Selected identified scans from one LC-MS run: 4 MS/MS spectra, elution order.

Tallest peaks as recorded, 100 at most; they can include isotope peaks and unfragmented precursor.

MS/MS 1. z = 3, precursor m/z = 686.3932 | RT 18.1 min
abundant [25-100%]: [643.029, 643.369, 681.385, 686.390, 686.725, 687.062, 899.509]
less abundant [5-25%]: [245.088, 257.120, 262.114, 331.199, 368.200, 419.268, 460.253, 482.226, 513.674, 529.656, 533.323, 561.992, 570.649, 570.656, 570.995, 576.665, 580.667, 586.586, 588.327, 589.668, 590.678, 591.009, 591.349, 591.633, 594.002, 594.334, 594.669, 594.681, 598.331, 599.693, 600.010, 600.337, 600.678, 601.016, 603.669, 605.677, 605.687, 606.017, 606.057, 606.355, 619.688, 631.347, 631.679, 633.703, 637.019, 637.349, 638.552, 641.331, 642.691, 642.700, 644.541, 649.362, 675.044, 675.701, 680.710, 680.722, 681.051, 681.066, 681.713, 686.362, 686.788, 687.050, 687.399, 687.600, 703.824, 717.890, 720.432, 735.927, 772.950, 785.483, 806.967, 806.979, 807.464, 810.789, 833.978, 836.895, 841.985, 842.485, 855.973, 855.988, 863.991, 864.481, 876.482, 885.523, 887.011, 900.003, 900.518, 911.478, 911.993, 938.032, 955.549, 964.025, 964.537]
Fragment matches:
  686.390 precursor^3
  899.509 b17^2
  686.725 precursor^3 M+1
  687.062 precursor^3 M+2
  807.464 b15^2 M+1
  680.722 precursor-NH3^3
  806.967 b15^2
  262.114 b2
  842.485 y16^2 M+1
  687.399 precursor^3 M+3
  681.051 precursor-NH3^3 M+1
  955.549 y18^2
  900.003 b17^2 M+1
  245.088 b2-NH3
  841.985 y16^2
  331.199 y3
  641.331 y7-NH3
  735.927 b13^2
  863.991 b16^2
  720.432 y14^2
Sequences that fit: {"FNIDKAKNLRAKAAANAQL": "strong, 90%"}
Monoisotopic mass: 2056.1542 Da

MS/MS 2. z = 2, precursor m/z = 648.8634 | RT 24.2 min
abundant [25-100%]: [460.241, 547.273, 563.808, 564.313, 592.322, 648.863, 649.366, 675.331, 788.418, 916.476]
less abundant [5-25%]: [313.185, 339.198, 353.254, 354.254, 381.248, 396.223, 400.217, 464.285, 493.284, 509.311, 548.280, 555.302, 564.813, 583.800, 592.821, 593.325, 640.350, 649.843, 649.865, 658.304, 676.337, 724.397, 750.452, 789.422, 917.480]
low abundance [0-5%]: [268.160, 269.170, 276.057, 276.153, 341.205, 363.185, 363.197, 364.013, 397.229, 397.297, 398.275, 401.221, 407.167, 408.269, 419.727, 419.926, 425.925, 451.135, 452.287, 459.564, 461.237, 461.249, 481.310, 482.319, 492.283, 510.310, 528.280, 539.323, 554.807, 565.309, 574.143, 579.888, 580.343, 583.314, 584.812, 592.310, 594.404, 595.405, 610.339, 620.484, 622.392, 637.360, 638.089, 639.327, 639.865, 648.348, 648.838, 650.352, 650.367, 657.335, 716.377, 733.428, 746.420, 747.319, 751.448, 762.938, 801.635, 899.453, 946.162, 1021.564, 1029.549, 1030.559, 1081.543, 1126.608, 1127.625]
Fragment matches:
  563.808 y10^2
  648.863 precursor^2
  649.366 precursor^2 M+1
  547.273 y5
  460.241 y4
  564.313 y10^2 M+1
  916.476 y8
  788.418 y7
  592.322 y11^2
  675.331 y6
  592.821 y11^2 M+1
  649.865 precursor^2 M+2
  564.813 y10^2 M+2
  353.254 a4
  917.480 y8 M+1
  789.422 y7 M+1
  313.185 internal PSK
  750.452 b7
  509.311 b5
  548.280 y5 M+1
  658.304 y6-NH3
  640.350 precursor-NH3^2
  555.302 y10-NH3^2
  583.800 y11-NH3^2
  381.248 b4
  354.254 a4 M+1
  400.217 internal SPSK
  593.325 y11^2 M+2
  396.223 internal GPIQ
  676.337 y6 M+1
  492.283 b5-NH3
  639.865 precursor-H2O^2
  276.153 y2
  580.343 internal PIQLQ
  899.453 y8-NH3
  583.314 y11-H2O^2
  363.185 y3
  1126.608 y10
  452.287 internal PIQL
  481.310 a5
  650.367 precursor^2 M+3
  510.310 b5 M+1
  401.221 internal SPSK M+1
  1030.559 y9 M+1
  622.392 b6
  1021.564 b10
  268.160 b3
  1029.549 y9
  397.229 internal GPIQ M+1
  733.428 b7-NH3
  554.807 y10-H2O^2
Sequences that fit: {"LGPIQLQSPSKE": "very strong, 99%"}
Monoisotopic mass: 1295.7085 Da

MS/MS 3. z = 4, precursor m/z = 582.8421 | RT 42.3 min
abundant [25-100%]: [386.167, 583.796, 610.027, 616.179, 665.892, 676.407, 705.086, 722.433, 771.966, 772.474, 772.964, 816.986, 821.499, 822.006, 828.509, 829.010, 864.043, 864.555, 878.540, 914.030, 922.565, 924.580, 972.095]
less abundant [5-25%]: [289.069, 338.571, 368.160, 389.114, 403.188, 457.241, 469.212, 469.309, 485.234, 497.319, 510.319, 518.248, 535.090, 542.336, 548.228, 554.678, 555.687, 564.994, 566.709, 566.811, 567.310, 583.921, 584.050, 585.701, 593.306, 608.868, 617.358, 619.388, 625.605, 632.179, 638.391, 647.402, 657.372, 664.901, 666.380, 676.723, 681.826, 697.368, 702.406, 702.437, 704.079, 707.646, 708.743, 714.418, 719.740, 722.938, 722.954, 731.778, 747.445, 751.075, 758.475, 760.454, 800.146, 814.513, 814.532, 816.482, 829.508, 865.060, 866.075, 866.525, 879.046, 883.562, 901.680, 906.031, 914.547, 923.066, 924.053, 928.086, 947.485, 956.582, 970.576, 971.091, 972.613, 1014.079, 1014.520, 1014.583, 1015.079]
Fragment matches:
  922.565 y18^2
  816.986 y16^2 M+1
  386.167 b4
  972.095 y19^2
  485.234 b5
  1014.079 b20^2
  1014.583 b20^2 M+1
  816.482 y16^2
  1015.079 b20^2 M+2
  368.160 b4-H2O
  923.066 y18^2 M+1
  457.241 a5
  702.437 y14^2
  883.562 y9
Sequences that fit: {"AEGQVLVLDGRGHLLGRLAAIVA": "strong, 90%"}
Monoisotopic mass: 2327.3437 Da

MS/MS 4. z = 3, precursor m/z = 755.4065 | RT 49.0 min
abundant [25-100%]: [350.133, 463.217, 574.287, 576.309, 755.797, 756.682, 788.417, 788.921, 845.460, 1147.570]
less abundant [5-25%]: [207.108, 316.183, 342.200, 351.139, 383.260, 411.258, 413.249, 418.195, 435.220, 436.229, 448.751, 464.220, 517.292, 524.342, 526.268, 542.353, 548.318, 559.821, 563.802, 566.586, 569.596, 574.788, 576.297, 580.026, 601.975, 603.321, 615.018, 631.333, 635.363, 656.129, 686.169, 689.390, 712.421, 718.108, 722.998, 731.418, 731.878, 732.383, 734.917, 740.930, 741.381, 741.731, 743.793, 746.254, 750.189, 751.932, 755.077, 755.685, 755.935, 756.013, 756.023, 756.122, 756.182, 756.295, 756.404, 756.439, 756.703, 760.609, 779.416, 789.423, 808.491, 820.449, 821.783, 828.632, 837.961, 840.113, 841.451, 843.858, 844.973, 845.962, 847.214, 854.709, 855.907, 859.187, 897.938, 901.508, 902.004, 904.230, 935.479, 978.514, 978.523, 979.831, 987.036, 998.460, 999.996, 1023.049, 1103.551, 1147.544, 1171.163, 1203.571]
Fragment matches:
  574.287 y9^2
  350.133 b3
  788.417 y13^2
  463.217 b4
  788.921 y13^2 M+1
  1147.570 y9
  576.309 b5
  574.788 y9^2 M+1
  731.878 y12^2
  689.390 b6
  902.004 y15^2 M+1
  789.423 y13^2 M+2
  844.973 y14^2
  901.508 y15^2
  351.139 b3 M+1
  732.383 y12^2 M+1
  464.220 b4 M+1
  779.416 y13-H2O^2
Sequences that fit: {"AYDLLILTTIPGLNYRHYQ": "strong, 90%"}
Monoisotopic mass: 2263.2001 Da

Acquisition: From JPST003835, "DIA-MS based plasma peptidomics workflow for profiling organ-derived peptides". The analysed material came from Mus musculus. Recorded for this sample: material: pancreas; extract: endogenous peptide extract. No protease step here; the peptides were measured undigested. Instrument used: timsTOF HT.